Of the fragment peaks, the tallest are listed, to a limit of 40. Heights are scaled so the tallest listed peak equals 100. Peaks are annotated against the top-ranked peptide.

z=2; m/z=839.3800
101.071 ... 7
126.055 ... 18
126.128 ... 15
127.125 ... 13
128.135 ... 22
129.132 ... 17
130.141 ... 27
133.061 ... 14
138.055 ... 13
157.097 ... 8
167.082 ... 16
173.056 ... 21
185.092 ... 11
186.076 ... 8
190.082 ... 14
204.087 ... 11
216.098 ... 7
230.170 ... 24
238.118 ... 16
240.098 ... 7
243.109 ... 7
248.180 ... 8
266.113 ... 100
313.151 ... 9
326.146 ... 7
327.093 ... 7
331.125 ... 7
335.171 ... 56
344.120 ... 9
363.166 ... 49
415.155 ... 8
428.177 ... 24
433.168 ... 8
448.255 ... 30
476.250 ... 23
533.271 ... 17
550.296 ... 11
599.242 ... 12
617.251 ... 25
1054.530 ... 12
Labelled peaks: 266.113 b3, 335.171 a4, 363.166 b4, 448.255 a5, 617.251 y7, 428.177 int PSAGD, 476.250 b5, 173.056 y2-NH3, 533.271 b6, 238.118 a3, 167.082 int PS-H2O, 133.061 y1, 190.082 y2, 599.242 y7-H2O, 185.092 int PS, 550.296 int PPLGGQ, 344.120 y4-H2O, 313.151 int SQP, 433.168 y5, 415.155 y5-H2O, 157.097 int PS-CO, 331.125 int SAGD, 101.071 immonium Q, 243.109 int GGQ, 216.098 int QS
Candidate peptides:
1. [-17.0265]-QGPPLGGQQSQPSAGDGN: 90%
Calculated monoisotopic mass: 1676.7390 Da | Share of listed intensity explained: 71% | Cleavages seen: 8 of 17 | From protein: Salivary acidic proline-rich phosphoprotein 1/2 (PRH1, P02810) | Species: Homo sapiens | Neutral mass: 1676.745 Da

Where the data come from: Sample species: Homo sapiens. Induced sputum cell-free supernatant, tryptic digest, TMT isobaric labelling of matched samples per set, LC-MS/MS on Q Exactive with fast and sensitive acquisition methods. Experimental condition: material: induced sputum supernatant. The technique used to fragment the peptides was HCD.